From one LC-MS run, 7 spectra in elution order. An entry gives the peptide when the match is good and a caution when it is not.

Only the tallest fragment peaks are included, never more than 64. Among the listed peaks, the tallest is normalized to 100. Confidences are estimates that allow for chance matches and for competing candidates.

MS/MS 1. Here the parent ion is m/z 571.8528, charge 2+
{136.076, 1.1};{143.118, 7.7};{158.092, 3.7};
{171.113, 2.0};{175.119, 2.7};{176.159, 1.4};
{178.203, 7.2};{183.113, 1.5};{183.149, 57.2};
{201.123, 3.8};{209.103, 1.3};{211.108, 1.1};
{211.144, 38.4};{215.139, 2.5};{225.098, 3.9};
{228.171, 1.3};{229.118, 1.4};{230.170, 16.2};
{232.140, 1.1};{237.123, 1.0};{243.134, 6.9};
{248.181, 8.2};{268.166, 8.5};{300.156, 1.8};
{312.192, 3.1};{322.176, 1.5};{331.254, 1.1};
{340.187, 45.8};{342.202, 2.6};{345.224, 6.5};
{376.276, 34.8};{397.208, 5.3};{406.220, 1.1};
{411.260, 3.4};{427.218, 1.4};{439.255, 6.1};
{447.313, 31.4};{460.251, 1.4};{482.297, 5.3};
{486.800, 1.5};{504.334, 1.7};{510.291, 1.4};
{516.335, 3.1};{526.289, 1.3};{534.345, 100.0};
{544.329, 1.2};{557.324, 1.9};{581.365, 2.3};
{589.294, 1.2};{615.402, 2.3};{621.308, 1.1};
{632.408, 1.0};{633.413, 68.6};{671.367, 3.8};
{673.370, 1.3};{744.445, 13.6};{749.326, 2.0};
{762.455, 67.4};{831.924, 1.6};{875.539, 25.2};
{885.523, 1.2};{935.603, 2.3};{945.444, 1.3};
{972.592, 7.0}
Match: GLPLEVSAK(tmt)
Certainty: 0.99
Error: +0.1 ppm
Share of listed intensity explained: 87%
Backbone bonds with an ion: 7 of 8
Organism: Mus musculus
Assigned peaks:
{136.076, 1.1} (?);{143.118, 7.7} (a2);{158.092, 3.7} (?);
{171.113, 2.0} (b2);{175.119, 2.7} (?);{176.159, 1.4} (?);
{178.203, 7.2} (?);{183.113, 1.5} (?);{183.149, 57.2} (internal LP-CO);
{201.123, 3.8} (internal EV-CO);{209.103, 1.3} (?);{211.108, 1.1} (internal EV-H2O);
{211.144, 38.4} (internal LP);{215.139, 2.5} (internal LE-CO);{225.098, 3.9} (?);
{228.171, 1.3} (?);{229.118, 1.4} (internal EV);{230.170, 16.2} (cleaved tag);
{232.140, 1.1} (?);{237.123, 1.0} (?);{243.134, 6.9} (internal LE);
{248.181, 8.2} (?);{268.166, 8.5} (b3);{300.156, 1.8} (?);
{312.192, 3.1} (?);{322.176, 1.5} (internal PLE-H2O);{331.254, 1.1} (?);
{340.187, 45.8} (internal PLE);{342.202, 2.6} (internal LEV);{345.224, 6.5} (?);
{376.276, 34.8} (y1);{397.208, 5.3} (?);{406.220, 1.1} (?);
{411.260, 3.4} (?);{427.218, 1.4} (?);{439.255, 6.1} (internal PLEV);
{447.313, 31.4} (y2);{460.251, 1.4} (?);{482.297, 5.3} (a5);
{486.800, 1.5} (y7^2);{504.334, 1.7} (?);{510.291, 1.4} (b5);
{516.335, 3.1} (y3-H2O);{526.289, 1.3} (internal PLEVS);{534.345, 100.0} (y3);
{544.329, 1.2} (?);{557.324, 1.9} (?);{581.365, 2.3} (?);
{589.294, 1.2} (?);{615.402, 2.3} (y4-H2O);{621.308, 1.1} (?);
{632.408, 1.0} (?);{633.413, 68.6} (y4);{671.367, 3.8} (?);
{673.370, 1.3} (?);{744.445, 13.6} (y5-H2O);{749.326, 2.0} (?);
{762.455, 67.4} (y5);{831.924, 1.6} (?);{875.539, 25.2} (y6);
{885.523, 1.2} (?);{935.603, 2.3} (?);{945.444, 1.3} (?);
{972.592, 7.0} (y7)

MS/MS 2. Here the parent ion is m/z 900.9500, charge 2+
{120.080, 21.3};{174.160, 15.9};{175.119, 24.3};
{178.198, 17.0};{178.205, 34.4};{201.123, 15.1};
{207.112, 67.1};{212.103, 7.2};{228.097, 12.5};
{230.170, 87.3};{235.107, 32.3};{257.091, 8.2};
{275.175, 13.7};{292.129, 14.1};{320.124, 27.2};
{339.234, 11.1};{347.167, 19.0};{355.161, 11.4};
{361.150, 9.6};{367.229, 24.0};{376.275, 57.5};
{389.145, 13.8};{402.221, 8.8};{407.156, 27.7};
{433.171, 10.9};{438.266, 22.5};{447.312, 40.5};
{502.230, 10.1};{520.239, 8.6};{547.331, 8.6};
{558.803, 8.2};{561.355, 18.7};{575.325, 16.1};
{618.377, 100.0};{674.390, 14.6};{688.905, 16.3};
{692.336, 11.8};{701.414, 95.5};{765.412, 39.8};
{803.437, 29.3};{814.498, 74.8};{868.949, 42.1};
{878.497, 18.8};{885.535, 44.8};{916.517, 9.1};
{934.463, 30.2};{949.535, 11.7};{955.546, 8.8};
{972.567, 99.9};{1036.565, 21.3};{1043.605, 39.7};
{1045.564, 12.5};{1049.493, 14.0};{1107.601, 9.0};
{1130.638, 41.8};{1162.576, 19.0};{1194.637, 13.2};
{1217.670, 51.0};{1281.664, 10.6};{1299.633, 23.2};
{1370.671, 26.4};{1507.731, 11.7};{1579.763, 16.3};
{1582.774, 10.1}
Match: (tmt)-HAHLDIEAFTM(ox)DR
Certainty: 0.85
Error: +1.5 ppm
Share of listed intensity explained: 26%
Backbone bonds with an ion: 8 of 12
Organism: Mus musculus
Assigned peaks:
{120.080, 21.3} (imm(F));{174.160, 15.9} (?);{175.119, 24.3} (y1);
{178.198, 17.0} (?);{178.205, 34.4} (?);{201.123, 15.1} (?);
{207.112, 67.1} (?);{212.103, 7.2} (?);{228.097, 12.5} (?);
{230.170, 87.3} (cleaved tag);{235.107, 32.3} (?);{257.091, 8.2} (?);
{275.175, 13.7} (?);{292.129, 14.1} (?);{320.124, 27.2} (?);
{339.234, 11.1} (a1);{347.167, 19.0} (?);{355.161, 11.4} (?);
{361.150, 9.6} (?);{367.229, 24.0} (b1);{376.275, 57.5} (?);
{389.145, 13.8} (?);{402.221, 8.8} (?);{407.156, 27.7} (?);
{433.171, 10.9} (?);{438.266, 22.5} (b2);{447.312, 40.5} (?);
{502.230, 10.1} (?);{520.239, 8.6} (?);{547.331, 8.6} (a3);
{558.803, 8.2} (b8^2);{561.355, 18.7} (?);{575.325, 16.1} (b3);
{618.377, 100.0} (?);{674.390, 14.6} (?);{688.905, 16.3} (?);
{692.336, 11.8} (y6-CH4SO);{701.414, 95.5} (?);{765.412, 39.8} (?);
{803.437, 29.3} (b5);{814.498, 74.8} (?);{868.949, 42.1} (p-CH4SO^2);
{878.497, 18.8} (?);{885.535, 44.8} (?);{916.517, 9.1} (b6);
{934.463, 30.2} (y8-CH4SO);{949.535, 11.7} (?);{955.546, 8.8} (?);
{972.567, 99.9} (?);{1036.565, 21.3} (?);{1043.605, 39.7} (?);
{1045.564, 12.5} (b7);{1049.493, 14.0} (y9-CH4SO);{1107.601, 9.0} (?);
{1130.638, 41.8} (?);{1162.576, 19.0} (y10-CH4SO);{1194.637, 13.2} (?);
{1217.670, 51.0} (?);{1281.664, 10.6} (?);{1299.633, 23.2} (y11-CH4SO);
{1370.671, 26.4} (y12-CH4SO);{1507.731, 11.7} (?);{1579.763, 16.3} (?);
{1582.774, 10.1} (?)

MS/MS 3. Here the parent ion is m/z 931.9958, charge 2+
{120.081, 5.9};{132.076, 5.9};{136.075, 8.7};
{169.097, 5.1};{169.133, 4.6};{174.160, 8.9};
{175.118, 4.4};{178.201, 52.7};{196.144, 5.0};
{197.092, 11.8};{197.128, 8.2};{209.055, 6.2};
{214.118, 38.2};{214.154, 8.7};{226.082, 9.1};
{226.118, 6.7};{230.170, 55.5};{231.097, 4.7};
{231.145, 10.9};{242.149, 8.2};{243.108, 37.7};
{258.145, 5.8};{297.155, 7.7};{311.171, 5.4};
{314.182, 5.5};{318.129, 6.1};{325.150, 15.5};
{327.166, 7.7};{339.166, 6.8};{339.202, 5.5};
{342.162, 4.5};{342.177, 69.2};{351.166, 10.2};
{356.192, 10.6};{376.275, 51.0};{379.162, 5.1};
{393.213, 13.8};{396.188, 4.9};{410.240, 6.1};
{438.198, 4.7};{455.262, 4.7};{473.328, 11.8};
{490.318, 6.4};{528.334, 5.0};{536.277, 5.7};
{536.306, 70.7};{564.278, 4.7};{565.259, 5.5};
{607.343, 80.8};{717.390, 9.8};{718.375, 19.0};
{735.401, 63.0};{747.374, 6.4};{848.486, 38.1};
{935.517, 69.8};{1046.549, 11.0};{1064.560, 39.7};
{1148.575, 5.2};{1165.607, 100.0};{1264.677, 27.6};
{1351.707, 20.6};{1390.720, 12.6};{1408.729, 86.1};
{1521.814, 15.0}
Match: VNQIGSVTESLQAC(cam)K(tmt)
Certainty: 0.70
Also possible: VNQIGSVTESIQAC(cam)K(tmt) - 0.30
Assigned peaks for the leading candidate:
{120.081, 5.9} (?);{132.076, 5.9} (?);{136.075, 8.7} (?);
{169.097, 5.1} (?);{169.133, 4.6} (?);{174.160, 8.9} (?);
{175.118, 4.4} (?);{178.201, 52.7} (?);{196.144, 5.0} (?);
{197.092, 11.8} (b2-NH3);{197.128, 8.2} (?);{209.055, 6.2} (?);
{214.118, 38.2} (b2);{214.154, 8.7} (internal QI-CO);{226.082, 9.1} (?);
{226.118, 6.7} (?);{230.170, 55.5} (cleaved tag);{231.097, 4.7} (internal TE);
{231.145, 10.9} (?);{242.149, 8.2} (internal QI);{243.108, 37.7} (internal NQ);
{258.145, 5.8} (internal IGS);{297.155, 7.7} (?);{311.171, 5.4} (?);
{314.182, 5.5} (a3);{318.129, 6.1} (internal TES);{325.150, 15.5} (b3-NH3);
{327.166, 7.7} (?);{339.166, 6.8} (?);{339.202, 5.5} (?);
{342.162, 4.5} (?);{342.177, 69.2} (b3);{351.166, 10.2} (?);
{356.192, 10.6} (internal NQI);{376.275, 51.0} (y1);{379.162, 5.1} (?);
{393.213, 13.8} (?);{396.188, 4.9} (?);{410.240, 6.1} (?);
{438.198, 4.7} (?);{455.262, 4.7} (b4);{473.328, 11.8} (?);
{490.318, 6.4} (?);{528.334, 5.0} (?);{536.277, 5.7} (?);
{536.306, 70.7} (y2);{564.278, 4.7} (?);{565.259, 5.5} (?);
{607.343, 80.8} (y3);{717.390, 9.8} (y4-H2O);{718.375, 19.0} (y4-NH3);
{735.401, 63.0} (y4);{747.374, 6.4} (?);{848.486, 38.1} (y5);
{935.517, 69.8} (y6);{1046.549, 11.0} (y7-H2O);{1064.560, 39.7} (y7);
{1148.575, 5.2} (y8-NH3);{1165.607, 100.0} (y8);{1264.677, 27.6} (y9);
{1351.707, 20.6} (y10);{1390.720, 12.6} (y11-H2O);{1408.729, 86.1} (y11);
{1521.814, 15.0} (y12)

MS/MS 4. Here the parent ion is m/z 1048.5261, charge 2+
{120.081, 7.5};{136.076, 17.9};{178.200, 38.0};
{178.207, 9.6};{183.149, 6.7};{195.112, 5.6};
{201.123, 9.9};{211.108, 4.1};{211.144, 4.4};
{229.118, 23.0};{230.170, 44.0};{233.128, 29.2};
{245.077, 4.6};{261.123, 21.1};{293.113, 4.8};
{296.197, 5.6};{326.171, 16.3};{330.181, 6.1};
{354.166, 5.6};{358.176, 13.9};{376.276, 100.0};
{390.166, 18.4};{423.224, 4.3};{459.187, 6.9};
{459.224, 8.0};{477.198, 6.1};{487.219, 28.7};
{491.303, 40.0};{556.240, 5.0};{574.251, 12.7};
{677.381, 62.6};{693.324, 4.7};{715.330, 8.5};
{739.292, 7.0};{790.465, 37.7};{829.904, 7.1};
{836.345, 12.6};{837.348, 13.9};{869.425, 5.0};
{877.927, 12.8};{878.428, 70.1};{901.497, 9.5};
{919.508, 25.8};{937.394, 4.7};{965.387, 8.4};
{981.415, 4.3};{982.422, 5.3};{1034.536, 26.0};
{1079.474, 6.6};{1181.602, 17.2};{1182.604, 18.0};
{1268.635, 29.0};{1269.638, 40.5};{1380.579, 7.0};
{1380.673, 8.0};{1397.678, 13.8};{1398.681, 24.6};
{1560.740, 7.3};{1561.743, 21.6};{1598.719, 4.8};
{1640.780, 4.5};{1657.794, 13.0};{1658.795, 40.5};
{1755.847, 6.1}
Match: LDLPPYESFDELWDK(tmt)
Certainty: 0.99
Error: +1.1 ppm
Share of listed intensity explained: 68%
Backbone bonds with an ion: 13 of 14
Organism: Mus musculus
Assigned peaks:
{120.081, 7.5} (imm(F));{136.076, 17.9} (imm(Y));{178.200, 38.0} (?);
{178.207, 9.6} (?);{183.149, 6.7} (internal LP-CO);{195.112, 5.6} (internal PP);
{201.123, 9.9} (a2);{211.108, 4.1} (b2-H2O);{211.144, 4.4} (internal LP);
{229.118, 23.0} (b2);{230.170, 44.0} (cleaved tag);{233.128, 29.2} (internal PY-CO);
{245.077, 4.6} (internal DE);{261.123, 21.1} (internal PY);{293.113, 4.8} (internal YE);
{296.197, 5.6} (?);{326.171, 16.3} (internal DLP);{330.181, 6.1} (?);
{354.166, 5.6} (?);{358.176, 13.9} (internal PPY);{376.276, 100.0} (y1);
{390.166, 18.4} (internal PYE);{423.224, 4.3} (internal DLPP);{459.187, 6.9} (?);
{459.224, 8.0} (?);{477.198, 6.1} (internal PYES);{487.219, 28.7} (internal PPYE);
{491.303, 40.0} (y2);{556.240, 5.0} (?);{574.251, 12.7} (internal PPYES);
{677.381, 62.6} (y3);{693.324, 4.7} (?);{715.330, 8.5} (?);
{739.292, 7.0} (internal PYESFD);{790.465, 37.7} (y4);{829.904, 7.1} (?);
{836.345, 12.6} (?);{837.348, 13.9} (?);{869.425, 5.0} (?);
{877.927, 12.8} (y12^2);{878.428, 70.1} (?);{901.497, 9.5} (y5-H2O);
{919.508, 25.8} (y5);{937.394, 4.7} (?);{965.387, 8.4} (?);
{981.415, 4.3} (?);{982.422, 5.3} (?);{1034.536, 26.0} (y6);
{1079.474, 6.6} (?);{1181.602, 17.2} (y7);{1182.604, 18.0} (y7+i);
{1268.635, 29.0} (y8);{1269.638, 40.5} (y8+i);{1380.579, 7.0} (?);
{1380.673, 8.0} (?);{1397.678, 13.8} (y9);{1398.681, 24.6} (?);
{1560.740, 7.3} (y10);{1561.743, 21.6} (?);{1598.719, 4.8} (?);
{1640.780, 4.5} (y11-NH3);{1657.794, 13.0} (y11);{1658.795, 40.5} (?);
{1755.847, 6.1} (?)

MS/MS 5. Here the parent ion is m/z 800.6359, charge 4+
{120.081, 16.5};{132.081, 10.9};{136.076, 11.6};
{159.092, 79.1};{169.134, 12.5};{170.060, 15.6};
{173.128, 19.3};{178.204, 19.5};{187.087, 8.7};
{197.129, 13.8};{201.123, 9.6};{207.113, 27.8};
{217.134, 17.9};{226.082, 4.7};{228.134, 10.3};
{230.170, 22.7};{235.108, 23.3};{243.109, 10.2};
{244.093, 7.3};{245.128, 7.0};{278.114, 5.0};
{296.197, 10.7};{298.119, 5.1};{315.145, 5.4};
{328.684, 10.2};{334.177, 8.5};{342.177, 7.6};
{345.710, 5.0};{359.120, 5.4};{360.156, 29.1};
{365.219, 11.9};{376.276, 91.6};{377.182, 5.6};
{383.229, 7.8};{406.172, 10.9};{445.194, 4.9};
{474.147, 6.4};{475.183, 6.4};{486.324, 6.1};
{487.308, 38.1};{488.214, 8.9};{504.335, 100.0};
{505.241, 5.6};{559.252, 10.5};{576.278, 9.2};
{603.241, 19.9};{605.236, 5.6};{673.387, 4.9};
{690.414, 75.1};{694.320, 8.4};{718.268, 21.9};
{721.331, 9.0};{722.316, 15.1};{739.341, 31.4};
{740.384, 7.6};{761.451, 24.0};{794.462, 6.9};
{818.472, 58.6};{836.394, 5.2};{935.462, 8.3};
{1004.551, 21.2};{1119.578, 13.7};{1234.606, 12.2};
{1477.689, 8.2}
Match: SFVQNYPVVSIEDPFDQDDWGAWQK(tmt)
Certainty: 0.99
Error: +0.2 ppm
Share of listed intensity explained: 89%
Backbone bonds with an ion: 15 of 24
Organism: Mus musculus
Assigned peaks:
{120.081, 16.5} (imm(F));{132.081, 10.9} (?);{136.076, 11.6} (imm(Y));
{159.092, 79.1} (imm(W));{169.134, 12.5} (internal PV-CO);{170.060, 15.6} (?);
{173.128, 19.3} (internal SI-CO);{178.204, 19.5} (?);{187.087, 8.7} (?);
{197.129, 13.8} (internal PV);{201.123, 9.6} (internal SI);{207.113, 27.8} (a2);
{217.134, 17.9} (internal PF-CO);{226.082, 4.7} (?);{228.134, 10.3} (internal VQ);
{230.170, 22.7} (cleaved tag);{235.108, 23.3} (b2);{243.109, 10.2} (internal QN);
{244.093, 7.3} (internal DQ);{245.128, 7.0} (internal PF);{278.114, 5.0} (internal NY);
{296.197, 10.7} (internal PVV);{298.119, 5.1} (?);{315.145, 5.4} (internal WQ);
{328.684, 10.2} (?);{334.177, 8.5} (b3);{342.177, 7.6} (internal VQN);
{345.710, 5.0} (y3^2);{359.120, 5.4} (internal DQD);{360.156, 29.1} (internal DPF);
{365.219, 11.9} (?);{376.276, 91.6} (y1);{377.182, 5.6} (?);
{383.229, 7.8} (internal PVVS);{406.172, 10.9} (internal QNY);{445.194, 4.9} (internal SIED);
{474.147, 6.4} (internal DQDD);{475.183, 6.4} (internal DPFD);{486.324, 6.1} (y2-H2O);
{487.308, 38.1} (y2-NH3);{488.214, 8.9} (internal PFDQ);{504.335, 100.0} (y2);
{505.241, 5.6} (internal VQNY);{559.252, 10.5} (b5-NH3);{576.278, 9.2} (b5);
{603.241, 19.9} (internal PFDQD);{605.236, 5.6} (?);{673.387, 4.9} (y3-NH3);
{690.414, 75.1} (y3);{694.320, 8.4} (?);{718.268, 21.9} (internal PFDQDD);
{721.331, 9.0} (b6-H2O);{722.316, 15.1} (b6-NH3);{739.341, 31.4} (b6);
{740.384, 7.6} (?);{761.451, 24.0} (y4);{794.462, 6.9} (?);
{818.472, 58.6} (y5);{836.394, 5.2} (b7);{935.462, 8.3} (b8);
{1004.551, 21.2} (y6);{1119.578, 13.7} (y7);{1234.606, 12.2} (y8);
{1477.689, 8.2} (y10)

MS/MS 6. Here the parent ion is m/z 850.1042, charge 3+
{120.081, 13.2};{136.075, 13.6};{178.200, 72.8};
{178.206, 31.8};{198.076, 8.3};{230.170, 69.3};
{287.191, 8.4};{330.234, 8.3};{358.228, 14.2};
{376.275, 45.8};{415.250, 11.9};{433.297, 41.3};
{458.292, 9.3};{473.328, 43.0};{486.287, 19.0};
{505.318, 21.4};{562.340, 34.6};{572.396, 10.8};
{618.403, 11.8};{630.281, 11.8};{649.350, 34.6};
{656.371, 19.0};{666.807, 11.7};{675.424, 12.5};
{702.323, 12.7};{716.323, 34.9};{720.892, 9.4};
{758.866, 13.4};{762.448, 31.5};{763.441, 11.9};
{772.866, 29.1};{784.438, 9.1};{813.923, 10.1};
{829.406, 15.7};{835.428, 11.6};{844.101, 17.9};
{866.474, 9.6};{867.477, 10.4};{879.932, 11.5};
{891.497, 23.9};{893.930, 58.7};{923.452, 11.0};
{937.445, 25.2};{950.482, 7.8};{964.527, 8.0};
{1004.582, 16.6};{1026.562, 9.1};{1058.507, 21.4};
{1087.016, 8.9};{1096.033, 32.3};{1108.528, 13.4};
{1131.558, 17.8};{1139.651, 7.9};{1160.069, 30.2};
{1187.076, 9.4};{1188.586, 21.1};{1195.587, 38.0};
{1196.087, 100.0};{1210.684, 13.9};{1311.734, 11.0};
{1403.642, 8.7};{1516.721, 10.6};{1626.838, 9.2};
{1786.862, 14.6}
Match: unidentified

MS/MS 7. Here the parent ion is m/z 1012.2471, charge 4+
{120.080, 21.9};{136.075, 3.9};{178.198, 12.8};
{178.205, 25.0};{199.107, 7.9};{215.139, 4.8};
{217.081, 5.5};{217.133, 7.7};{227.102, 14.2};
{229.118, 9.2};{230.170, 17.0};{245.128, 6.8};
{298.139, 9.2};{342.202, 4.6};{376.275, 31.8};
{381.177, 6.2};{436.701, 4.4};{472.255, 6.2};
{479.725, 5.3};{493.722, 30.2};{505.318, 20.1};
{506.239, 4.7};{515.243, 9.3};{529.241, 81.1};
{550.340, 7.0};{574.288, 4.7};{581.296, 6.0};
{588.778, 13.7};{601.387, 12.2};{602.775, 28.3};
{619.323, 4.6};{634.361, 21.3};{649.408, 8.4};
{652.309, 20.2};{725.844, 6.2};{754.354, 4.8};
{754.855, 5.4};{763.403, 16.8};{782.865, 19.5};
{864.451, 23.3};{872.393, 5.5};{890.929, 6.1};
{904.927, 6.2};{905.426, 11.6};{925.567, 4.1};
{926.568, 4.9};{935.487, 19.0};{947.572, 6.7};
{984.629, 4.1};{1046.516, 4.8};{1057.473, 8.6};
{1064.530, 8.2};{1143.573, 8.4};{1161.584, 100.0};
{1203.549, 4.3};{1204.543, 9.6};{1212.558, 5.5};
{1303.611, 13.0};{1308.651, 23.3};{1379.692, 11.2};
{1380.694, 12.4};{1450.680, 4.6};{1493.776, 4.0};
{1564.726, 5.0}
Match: (tmt)-ADH(ox)SSENAFVFGGPFLTDESSLLAFPEATEEEK(tmt)
Certainty: 0.70
Assigned peaks:
{120.080, 21.9} (imm(F));{136.075, 3.9} (?);{178.198, 12.8} (?);
{178.205, 25.0} (?);{199.107, 7.9} (internal PE-CO);{215.139, 4.8} (internal LT);
{217.081, 5.5} (internal SE);{217.133, 7.7} (internal PF-CO);{227.102, 14.2} (internal PE);
{229.118, 9.2} (?);{230.170, 17.0} (cleaved tag);{245.128, 6.8} (internal PF);
{298.139, 9.2} (internal PEA);{342.202, 4.6} (?);{376.275, 31.8} (y1);
{381.177, 6.2} (?);{436.701, 4.4} (b6^2);{472.255, 6.2} (?);
{479.725, 5.3} (?);{493.722, 30.2} (b7^2);{505.318, 20.1} (y2);
{506.239, 4.7} (?);{515.243, 9.3} (?);{529.241, 81.1} (b8^2);
{550.340, 7.0} (?);{574.288, 4.7} (internal PFLTD);{581.296, 6.0} (y8^2);
{588.778, 13.7} (?);{601.387, 12.2} (?);{602.775, 28.3} (b9^2);
{619.323, 4.6} (?);{634.361, 21.3} (y3);{649.408, 8.4} (?);
{652.309, 20.2} (b10^2);{725.844, 6.2} (b11^2);{754.354, 4.8} (b12^2);
{754.855, 5.4} (b12^2+i);{763.403, 16.8} (y4);{782.865, 19.5} (b13^2);
{864.451, 23.3} (y5);{872.393, 5.5} (b6);{890.929, 6.1} (?);
{904.927, 6.2} (b15^2);{905.426, 11.6} (b15^2+i);{925.567, 4.1} (?);
{926.568, 4.9} (?);{935.487, 19.0} (y6);{947.572, 6.7} (?);
{984.629, 4.1} (?);{1046.516, 4.8} (y7-H2O);{1057.473, 8.6} (b8);
{1064.530, 8.2} (y7);{1143.573, 8.4} (y8-H2O);{1161.584, 100.0} (y8);
{1203.549, 4.3} (?);{1204.543, 9.6} (b9);{1212.558, 5.5} (?);
{1303.611, 13.0} (b10);{1308.651, 23.3} (y9);{1379.692, 11.2} (y10);
{1380.694, 12.4} (y10+i);{1450.680, 4.6} (b11);{1493.776, 4.0} (?);
{1564.726, 5.0} (b13)

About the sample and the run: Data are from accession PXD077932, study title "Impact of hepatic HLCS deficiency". Organism: Mus musculus. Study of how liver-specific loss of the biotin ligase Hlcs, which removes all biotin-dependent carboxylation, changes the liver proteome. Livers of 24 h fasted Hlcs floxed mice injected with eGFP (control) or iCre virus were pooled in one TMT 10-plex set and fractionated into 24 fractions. Conditions of this sample: run type: fraction series; material: liver; genotype: Hlcs floxed; time: 24 h fasted; tmt mix: eGFP-injected control and iCre-injected Hlcs liver knockout; fraction: 15. Digestion enzyme: trypsin. Spectra were recorded on Orbitrap Fusion Lumos using HCD fragmentation.